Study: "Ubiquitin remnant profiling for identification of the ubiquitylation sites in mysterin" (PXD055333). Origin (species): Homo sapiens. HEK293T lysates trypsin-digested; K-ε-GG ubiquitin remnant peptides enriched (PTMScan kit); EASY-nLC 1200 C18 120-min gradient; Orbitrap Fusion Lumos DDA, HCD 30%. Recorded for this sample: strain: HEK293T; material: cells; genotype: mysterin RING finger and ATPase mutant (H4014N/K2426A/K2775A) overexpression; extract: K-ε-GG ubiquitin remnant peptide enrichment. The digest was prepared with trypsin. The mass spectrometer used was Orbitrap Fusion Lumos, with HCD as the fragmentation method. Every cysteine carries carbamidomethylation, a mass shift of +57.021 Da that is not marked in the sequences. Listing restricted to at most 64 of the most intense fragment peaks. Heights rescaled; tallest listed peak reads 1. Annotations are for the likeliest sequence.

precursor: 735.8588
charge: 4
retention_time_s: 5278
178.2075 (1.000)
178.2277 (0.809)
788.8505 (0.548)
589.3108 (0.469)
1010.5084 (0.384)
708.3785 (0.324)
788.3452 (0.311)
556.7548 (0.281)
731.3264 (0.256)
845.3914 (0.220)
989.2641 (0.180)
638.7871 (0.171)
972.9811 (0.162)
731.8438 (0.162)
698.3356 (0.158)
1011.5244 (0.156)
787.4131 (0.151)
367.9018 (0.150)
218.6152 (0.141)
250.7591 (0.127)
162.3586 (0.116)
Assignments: 698.3356 y_6, 1010.5084 y_9, 556.7548 b_9^2, 731.3264 b_12^2, 788.3452 b_13^2, 788.8505 b_13^2 isotope
Shortlist:
1) RVDFHDVQDYADNIK[GG]AQLFETSSK | 60%